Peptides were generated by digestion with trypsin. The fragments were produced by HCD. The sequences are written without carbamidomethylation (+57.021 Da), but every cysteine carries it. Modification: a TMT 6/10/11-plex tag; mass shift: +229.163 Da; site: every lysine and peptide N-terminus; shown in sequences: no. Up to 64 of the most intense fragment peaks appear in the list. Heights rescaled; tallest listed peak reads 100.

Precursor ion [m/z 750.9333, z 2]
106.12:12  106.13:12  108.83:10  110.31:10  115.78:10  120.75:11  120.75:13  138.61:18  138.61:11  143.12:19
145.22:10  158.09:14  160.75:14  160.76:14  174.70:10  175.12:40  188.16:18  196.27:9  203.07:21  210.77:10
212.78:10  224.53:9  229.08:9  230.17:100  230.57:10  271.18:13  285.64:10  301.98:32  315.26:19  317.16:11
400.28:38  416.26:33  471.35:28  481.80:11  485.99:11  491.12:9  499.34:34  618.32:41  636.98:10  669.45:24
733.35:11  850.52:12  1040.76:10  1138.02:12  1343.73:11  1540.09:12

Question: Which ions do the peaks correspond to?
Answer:
175.12	y1 +R
416.26	y3 +QI
618.32	y5 +SD
733.35	y6 +D
400.28	b2 +LG
499.34	b3 +V
669.45	b5 +LG
158.09	y1-NH3
271.18	y2-NH3
315.26	a1
471.35	a3
230.17	intact tag

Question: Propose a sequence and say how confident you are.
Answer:
1. LGVLGVDSDQIR (confident)

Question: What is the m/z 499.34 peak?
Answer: m/z 499.34 represents b3, namely the first 3 residues (LGV), charge 1+.

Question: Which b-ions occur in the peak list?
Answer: b2, b3 and b5.

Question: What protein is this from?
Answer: Protein partner of snf, isoform B (pps, A0A0B4K6G3), residues 1712 to 1723; number of other genes with the same peptide: 1.